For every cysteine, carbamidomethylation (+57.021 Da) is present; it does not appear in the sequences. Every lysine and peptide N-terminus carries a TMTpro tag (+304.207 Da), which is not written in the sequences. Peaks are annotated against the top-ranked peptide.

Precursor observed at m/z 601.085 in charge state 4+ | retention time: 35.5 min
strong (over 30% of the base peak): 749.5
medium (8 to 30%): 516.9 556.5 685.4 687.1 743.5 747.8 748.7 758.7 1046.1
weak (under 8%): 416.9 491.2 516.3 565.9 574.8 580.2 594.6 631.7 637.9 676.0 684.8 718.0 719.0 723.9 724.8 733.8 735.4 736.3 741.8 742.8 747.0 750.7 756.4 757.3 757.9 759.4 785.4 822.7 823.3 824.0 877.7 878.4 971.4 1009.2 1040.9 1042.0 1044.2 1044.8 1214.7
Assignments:
y5²⁺ 416.9
y7²⁺ 516.9
y8²⁺ 574.8
y10³⁺ 556.5
y12³⁺ 637.9
b2 491.2
b4 735.4
b7²⁺ 685.4
b9²⁺ 785.4
b11³⁺ 687.1
b13³⁺ 743.5
y4-NH3 758.7
b4+i 736.3
Peptide call: ADEDKSDAEGKPAR, very high, 99%
Mods: only the fixed ones; Theoretical neutral mass: 2400.3067 Da; Protein: Transcription elongation factor A protein-like 5 (Tceal5, Q8CCT4); Protein's organism: Mus musculus; Neutral mass: 2400.311 Da; Order not fixed by the main ion series: A1-D2, E3-D4, K5-S6, A8-E9, G10-K11, P12-A13

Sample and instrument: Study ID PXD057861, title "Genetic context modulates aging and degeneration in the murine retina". The biological material was derived from Mus musculus. Sample details: material: retina; mixed conditions: nine mouse strains at 4, 12 and 18 months, both sexes, plus pooled carrier channel. Protease: trypsin. Which instrument and fragmentation? Orbitrap Eclipse and CID. Low-resolution MS/MS; allow 0.5 m/z on fragment masses.